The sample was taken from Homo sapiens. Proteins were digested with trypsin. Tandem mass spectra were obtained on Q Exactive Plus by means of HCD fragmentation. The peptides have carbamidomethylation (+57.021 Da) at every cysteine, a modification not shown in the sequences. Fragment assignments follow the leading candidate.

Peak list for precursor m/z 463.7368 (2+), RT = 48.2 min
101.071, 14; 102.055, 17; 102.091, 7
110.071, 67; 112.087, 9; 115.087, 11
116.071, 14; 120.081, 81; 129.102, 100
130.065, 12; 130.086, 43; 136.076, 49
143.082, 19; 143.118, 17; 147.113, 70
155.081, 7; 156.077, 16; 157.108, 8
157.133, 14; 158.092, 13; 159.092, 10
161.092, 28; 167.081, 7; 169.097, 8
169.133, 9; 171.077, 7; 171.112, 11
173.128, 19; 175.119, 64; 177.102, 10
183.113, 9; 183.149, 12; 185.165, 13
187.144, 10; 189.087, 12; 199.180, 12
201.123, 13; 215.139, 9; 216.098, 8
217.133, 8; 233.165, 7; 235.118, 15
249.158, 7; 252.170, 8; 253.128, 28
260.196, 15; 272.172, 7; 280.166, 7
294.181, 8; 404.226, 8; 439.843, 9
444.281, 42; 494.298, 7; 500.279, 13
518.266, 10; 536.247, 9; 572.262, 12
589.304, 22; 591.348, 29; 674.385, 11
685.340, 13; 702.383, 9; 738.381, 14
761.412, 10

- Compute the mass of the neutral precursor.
  It comes to 925.459 Da, via (m/z − 1.00728) × 2.

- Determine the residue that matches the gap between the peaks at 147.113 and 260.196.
  Taking the difference yields 113.083, in agreement with leucine or isoleucine (L/I), residue mass 113.084.

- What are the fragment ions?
  y1-H2O at 129.10; imm. F at 120.08; y1 at 147.11; y1-NH3 at 130.09; y4 at 444.28; y5 at 591.35; a2 at 161.09; y2 at 260.20; y6 at 738.38; b2 at 189.09; y6-CH4SO at 674.39; y7-CH4SO at 761.41; b2-H2O at 171.08

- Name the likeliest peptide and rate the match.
  TSM[+15.9949]FPSLK
Probability correct: 99%

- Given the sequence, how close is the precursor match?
  Using the theoretical m/z of 463.7362, one obtains an error of +1.2 ppm.

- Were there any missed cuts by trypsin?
  None were missed.

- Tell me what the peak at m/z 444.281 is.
  Identity of m/z 444.281: y4 - the last 4 residues (PSLK), charge 1+.